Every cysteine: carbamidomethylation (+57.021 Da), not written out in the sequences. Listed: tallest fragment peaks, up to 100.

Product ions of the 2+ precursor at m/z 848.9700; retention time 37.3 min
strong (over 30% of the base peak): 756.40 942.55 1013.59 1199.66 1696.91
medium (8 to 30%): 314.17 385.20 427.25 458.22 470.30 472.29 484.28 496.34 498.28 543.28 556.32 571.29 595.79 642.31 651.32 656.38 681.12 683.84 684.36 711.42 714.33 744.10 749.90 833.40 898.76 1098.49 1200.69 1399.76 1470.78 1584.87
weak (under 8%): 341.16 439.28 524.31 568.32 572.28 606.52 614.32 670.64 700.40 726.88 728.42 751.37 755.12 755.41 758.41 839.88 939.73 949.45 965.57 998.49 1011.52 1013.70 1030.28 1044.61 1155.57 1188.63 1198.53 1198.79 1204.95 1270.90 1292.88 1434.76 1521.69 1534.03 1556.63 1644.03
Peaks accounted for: 942.55 = y9, 1013.59 = y10, 1199.66 = y11, 1399.76 = y13, 498.28 = b5, 684.36 = b6, 427.25 = b4, 385.20 = internal IAEA, 1470.78 = y14, 470.30 = a5, 314.17 = internal IAE, 656.38 = a6, 726.88 = y14-H2O 2+, 755.41 = b7
Leading candidate: LIAEAWAPTNSLGLIK
Posterior probability: 0.85
Lower-ranked matches: -
Mods: none
Chemical formula: C79H129N19O22
Calculated monoisotopic mass: 1695.9560 Da
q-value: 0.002
Taxon: Periconia digitata
Order not fixed by the main ion series: P8-K16

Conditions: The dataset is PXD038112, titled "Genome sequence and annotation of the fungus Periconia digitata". Organism of origin: Periconia digitata. Digestion of the proteins employed trypsin. MS/MS acquired on timsTOF Pro.